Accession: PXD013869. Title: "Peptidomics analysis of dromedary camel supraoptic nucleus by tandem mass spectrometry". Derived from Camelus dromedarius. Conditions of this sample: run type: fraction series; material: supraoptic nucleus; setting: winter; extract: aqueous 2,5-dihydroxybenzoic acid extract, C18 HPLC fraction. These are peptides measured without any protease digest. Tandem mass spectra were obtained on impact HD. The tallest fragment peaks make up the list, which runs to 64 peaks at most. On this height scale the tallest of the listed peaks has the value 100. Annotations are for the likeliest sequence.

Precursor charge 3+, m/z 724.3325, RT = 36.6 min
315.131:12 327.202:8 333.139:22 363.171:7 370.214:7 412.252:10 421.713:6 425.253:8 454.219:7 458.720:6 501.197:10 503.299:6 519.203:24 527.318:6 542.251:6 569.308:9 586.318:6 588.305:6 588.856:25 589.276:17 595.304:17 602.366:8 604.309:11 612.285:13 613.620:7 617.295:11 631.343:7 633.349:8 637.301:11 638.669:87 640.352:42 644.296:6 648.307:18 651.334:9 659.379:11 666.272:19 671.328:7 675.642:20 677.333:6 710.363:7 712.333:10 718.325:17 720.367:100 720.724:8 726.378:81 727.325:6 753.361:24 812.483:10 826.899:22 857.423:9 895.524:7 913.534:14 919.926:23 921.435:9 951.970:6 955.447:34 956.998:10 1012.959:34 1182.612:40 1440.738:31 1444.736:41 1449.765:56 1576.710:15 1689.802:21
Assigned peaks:
| m/z | ion |
|---|---|
| 333.139 | y3 |
| 519.203 | y5 |
| 666.272 | y6 |
| 753.361 | b12^2 |
| 826.899 | b13^2 |
| 919.926 | b15^2 |
| 955.447 | b16^2 |
| 1012.959 | b17^2 |
| 315.131 | y3-18 |
| 501.197 | y5-18 |
| 637.301 | b10-18^2 |
| 718.325 | prec-18^3 |
Putative peptide: DFENMKRKQNDVFGEADQ
Posterior probability: 90%
Other possibilities: none
Chemical formula: C91H139N27O33S; Theoretical neutral mass: 2169.9749 Da; Explained intensity: 22%; Bond coverage: 5 of 17; Protein: Rab GDP dissociation inhibitor (Cadr_000002464, A0A5N4C2A3); Residues: 408-425; Species: Camelus dromedarius; Observed mass: 2169.976 Da; Residues whose order the peaks leave open: D1-V12, G14-E15